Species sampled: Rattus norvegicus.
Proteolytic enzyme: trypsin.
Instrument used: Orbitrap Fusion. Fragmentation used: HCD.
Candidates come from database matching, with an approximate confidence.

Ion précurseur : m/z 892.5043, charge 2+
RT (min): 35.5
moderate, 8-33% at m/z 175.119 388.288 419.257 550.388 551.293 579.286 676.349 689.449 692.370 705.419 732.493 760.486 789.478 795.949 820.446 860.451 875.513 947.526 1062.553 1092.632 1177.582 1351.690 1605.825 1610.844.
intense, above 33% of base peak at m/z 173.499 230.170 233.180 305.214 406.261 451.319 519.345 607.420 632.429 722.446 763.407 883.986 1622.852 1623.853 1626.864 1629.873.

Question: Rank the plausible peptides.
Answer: (tmtpro)-NC(cam)LALADDRK(tmtpro)
Assignment confidence: 99%

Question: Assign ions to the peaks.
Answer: whole tag 305.214 | b1 419.257 | y1 451.319 | a2 551.293 | b2 579.286 | y2 607.420 | b3 692.370 | y3-NH3 705.419 | y3 722.446 | b4 763.407 | y4-NH3 820.446 | precursor-NH3++ 883.986 | b6 947.526 | b7 1062.553 | y7 1092.632 | b8 1177.582

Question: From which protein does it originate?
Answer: Core histone macro-H2A.1 (Macroh2a1, Q02874), residues 292 to 301.

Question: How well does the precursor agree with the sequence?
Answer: Computed m/z 892.5027, giving +1.8 ppm error.